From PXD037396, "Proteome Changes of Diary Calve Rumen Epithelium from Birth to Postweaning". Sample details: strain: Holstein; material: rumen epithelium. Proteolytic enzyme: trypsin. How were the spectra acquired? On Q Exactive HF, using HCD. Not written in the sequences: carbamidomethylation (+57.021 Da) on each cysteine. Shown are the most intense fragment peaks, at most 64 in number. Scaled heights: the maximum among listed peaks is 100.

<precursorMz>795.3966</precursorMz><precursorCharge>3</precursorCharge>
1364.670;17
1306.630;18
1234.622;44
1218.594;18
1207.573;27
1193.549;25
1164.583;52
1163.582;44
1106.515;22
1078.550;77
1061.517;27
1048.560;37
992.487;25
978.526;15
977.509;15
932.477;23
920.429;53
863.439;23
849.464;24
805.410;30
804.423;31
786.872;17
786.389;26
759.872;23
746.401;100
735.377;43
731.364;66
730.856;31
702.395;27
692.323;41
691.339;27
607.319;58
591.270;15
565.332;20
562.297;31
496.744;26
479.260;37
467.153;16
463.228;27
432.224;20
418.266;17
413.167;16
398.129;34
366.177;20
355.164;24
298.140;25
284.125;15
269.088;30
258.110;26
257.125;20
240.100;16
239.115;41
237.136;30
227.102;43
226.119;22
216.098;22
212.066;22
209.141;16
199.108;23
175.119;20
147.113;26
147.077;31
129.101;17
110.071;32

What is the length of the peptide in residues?
20 amino acid residues.

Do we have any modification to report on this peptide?
No modification to report.

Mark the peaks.
147.077 is y1 | 1078.550 is y9 | 237.136 is b2 | 366.177 is b3 | 479.260 is b4 | 607.319 is b5 | 735.377 is b6 | 863.439 is b7 | 432.224 is b7(2+) | 992.487 is b8 | 496.744 is b8(2+) | 1207.573 is b10 | 1306.630 is b11 | 257.125 is y2-H2O | 258.110 is y2-NH3 | 1061.517 is b9-H2O | 209.141 is a2 | 463.228 is internal PEVH | 562.297 is internal PEVHV | 691.339 is internal PEVHVE | 110.071 is imm(H)

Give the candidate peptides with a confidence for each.
HVELQQQESQVPEVHVELQQ
Conf.: 99%

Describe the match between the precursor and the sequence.
A theoretical m/z of 795.3995 puts the error at -3.7 ppm.

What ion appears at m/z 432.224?
That peak, m/z 432.224, is b7(2+): the first 7 residues (HVELQQQ), charge 2+.

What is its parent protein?
Involucrin (IVL, A0ABI0P6Q9), residues 269 to 288.